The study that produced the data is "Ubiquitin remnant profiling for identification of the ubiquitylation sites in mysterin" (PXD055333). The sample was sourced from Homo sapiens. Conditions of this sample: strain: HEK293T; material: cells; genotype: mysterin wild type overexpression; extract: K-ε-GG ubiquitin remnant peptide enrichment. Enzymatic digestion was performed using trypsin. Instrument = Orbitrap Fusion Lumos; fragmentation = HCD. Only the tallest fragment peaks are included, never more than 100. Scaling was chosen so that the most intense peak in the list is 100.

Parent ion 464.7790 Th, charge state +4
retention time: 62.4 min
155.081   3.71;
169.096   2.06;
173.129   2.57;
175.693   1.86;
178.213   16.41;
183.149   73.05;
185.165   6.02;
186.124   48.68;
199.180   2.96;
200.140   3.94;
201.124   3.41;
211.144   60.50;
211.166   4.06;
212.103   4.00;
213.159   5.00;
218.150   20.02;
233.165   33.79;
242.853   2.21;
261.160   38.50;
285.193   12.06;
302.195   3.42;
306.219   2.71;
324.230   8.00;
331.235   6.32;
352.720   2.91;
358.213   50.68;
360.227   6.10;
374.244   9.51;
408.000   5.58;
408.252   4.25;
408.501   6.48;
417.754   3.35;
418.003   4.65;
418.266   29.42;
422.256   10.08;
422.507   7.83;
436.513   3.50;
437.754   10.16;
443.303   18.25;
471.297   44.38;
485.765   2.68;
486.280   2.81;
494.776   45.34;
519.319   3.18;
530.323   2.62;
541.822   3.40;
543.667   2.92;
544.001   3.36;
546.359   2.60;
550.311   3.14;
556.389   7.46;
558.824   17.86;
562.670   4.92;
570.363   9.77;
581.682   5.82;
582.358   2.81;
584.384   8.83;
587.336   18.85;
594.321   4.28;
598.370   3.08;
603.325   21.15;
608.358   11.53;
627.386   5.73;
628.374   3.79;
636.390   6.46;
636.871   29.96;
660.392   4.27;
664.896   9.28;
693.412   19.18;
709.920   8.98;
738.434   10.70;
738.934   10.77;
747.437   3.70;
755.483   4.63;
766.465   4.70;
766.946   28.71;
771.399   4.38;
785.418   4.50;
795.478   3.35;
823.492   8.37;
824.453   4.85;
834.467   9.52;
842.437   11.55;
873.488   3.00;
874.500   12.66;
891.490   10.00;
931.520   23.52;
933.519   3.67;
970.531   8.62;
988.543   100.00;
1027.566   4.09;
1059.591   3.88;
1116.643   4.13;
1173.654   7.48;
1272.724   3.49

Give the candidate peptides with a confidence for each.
{"IPLFLVGKPGSSK[GG]SLAK": "very high"}

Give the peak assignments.
int(PG) 155.081
a(2) 183.149
int(LV-CO) 185.165
int(GK) 186.124
y(2)-H2O 200.140
y(2)-NH3 201.124
b(2) 211.144
int(LV) 213.159
y(2) 218.150
int(LF-CO) 233.165
int(LF) 261.160
int(VGK) 285.193
b(3)-H2O 306.219
b(3) 324.230
y(3) 331.235
int(PLF) 358.213
int(FLV) 360.227
int(LFL) 374.244
y(4) 418.266
y(16)^4 436.513
a(4) 443.303
b(4) 471.297
y(9)-H2O^2 485.765
y(9)^2 494.776
y(10)-NH3^2 550.311
a(5) 556.389
y(10)^2 558.824
int(PLFLV) 570.363
y(16)^3 581.682
b(5) 584.384
y(11)^2 587.336
int(PLFLVG) 627.386
y(12)^2 636.871
y(13)^2 693.412
y(6) 747.437
y(14)^2 766.946
y(15)^2 823.492
y(7) 834.467
y(8)-H2O 873.488
y(8) 891.490
y(9)-H2O 970.531
y(9) 988.543
y(10) 1116.643
y(11) 1173.654
y(12) 1272.724